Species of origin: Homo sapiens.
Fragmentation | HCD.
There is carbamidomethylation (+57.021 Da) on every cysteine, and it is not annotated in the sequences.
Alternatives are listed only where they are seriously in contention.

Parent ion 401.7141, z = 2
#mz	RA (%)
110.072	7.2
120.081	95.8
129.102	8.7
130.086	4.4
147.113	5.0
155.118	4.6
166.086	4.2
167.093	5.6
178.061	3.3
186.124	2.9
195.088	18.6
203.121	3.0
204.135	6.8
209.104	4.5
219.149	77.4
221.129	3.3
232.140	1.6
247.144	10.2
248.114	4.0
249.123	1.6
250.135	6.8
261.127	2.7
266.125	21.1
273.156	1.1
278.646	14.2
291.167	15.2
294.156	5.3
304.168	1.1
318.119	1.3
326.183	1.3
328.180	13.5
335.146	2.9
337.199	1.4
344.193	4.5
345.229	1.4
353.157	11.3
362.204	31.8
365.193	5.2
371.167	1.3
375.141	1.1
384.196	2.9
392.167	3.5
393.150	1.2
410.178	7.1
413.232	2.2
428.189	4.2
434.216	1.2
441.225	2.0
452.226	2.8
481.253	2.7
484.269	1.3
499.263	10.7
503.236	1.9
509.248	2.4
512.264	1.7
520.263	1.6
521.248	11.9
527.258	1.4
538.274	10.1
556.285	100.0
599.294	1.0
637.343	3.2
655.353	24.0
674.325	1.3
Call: FVGHASGK
Estimated probability: 0.99
Mods: none; Chemical formula: C36H55N11O10; Theoretical neutral mass: 801.4133 Da; Precursor error: +0.4 ppm; Protein match: Fanconi anemia group M protein (FANCM, Q8IYD8); Residues: 508-515; Taxon: Homo sapiens; Neutral mass: 801.414 Da; Stretches of unproven order: none
Labelled peaks: H immonium at 110.072; F immonium at 120.081; y1-18 at 129.102; y1-17 at 130.086; y1 at 147.113; internal-GH-28 at 167.093; y2-18 at 186.124; internal-GH at 195.088; y2 at 204.135; internal-HA at 209.104; a2 at 219.149; b2 at 247.144; y5^2 at 250.135; internal-GHA at 266.125; y3-18 at 273.156; y6^2 at 278.646; y3 at 291.167; internal-VGH at 294.156; b3 at 304.168; y7^2 at 328.180; y4-18 at 344.193; internal-GHAS at 353.157; y4 at 362.204; internal-VGHA at 365.193; a4 at 413.232; b4 at 441.225; y5-18 at 481.253; a5 at 484.269; y5 at 499.263; b5 at 512.264; y6-18 at 538.274; y6 at 556.285; b6 at 599.294; y7-18 at 637.343; y7 at 655.353